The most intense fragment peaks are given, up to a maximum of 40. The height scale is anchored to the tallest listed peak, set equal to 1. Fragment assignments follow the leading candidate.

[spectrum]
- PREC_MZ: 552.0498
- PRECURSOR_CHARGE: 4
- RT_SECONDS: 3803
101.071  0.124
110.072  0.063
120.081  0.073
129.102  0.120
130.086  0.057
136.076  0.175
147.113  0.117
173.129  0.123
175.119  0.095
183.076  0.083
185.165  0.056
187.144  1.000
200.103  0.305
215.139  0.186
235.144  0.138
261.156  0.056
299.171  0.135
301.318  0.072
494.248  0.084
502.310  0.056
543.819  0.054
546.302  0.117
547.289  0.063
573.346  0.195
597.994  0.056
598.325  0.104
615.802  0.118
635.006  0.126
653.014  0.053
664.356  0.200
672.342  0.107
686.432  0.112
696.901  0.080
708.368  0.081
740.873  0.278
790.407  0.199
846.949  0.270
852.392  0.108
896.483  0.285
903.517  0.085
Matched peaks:
y1 175.119
y6 708.368
y10 2+ 615.802
y11 2+ 672.342
y12 2+ 740.873
y12 3+ 494.248
y13 2+ 790.407
y14 2+ 846.949
y15 2+ 896.483
y15 3+ 597.994
y17 3+ 664.356
b2 215.139
a2 187.144
AQ internal 200.103
AQV internal 299.171
immonium Q 101.071
immonium H 110.072
immonium Y 136.076
y15 3+ isotope 598.325
Peptide call: TIAQVLVHLHRNDYVAAER
Est. probability: 90%
Modified residues: none
Precursor error: -5.1 ppm
Bond coverage: 9 of 18
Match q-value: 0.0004
From protein: Gamma-soluble NSF attachment protein (Napg, Q9CWZ7)
Residues: 197-215
Taxon: Mus musculus
Order not shown by the fragments: T1-I2, A3-Q4, H10-D13, Y14-E18

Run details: The sample under study is from Mus musculus. Sample details: strain: C57BL/10J; extract: SDS lysate, MED FASP LysC and trypsin digest. Digestion of the proteins employed trypsin. Data were collected with HCD fragmentation on Q Exactive HF.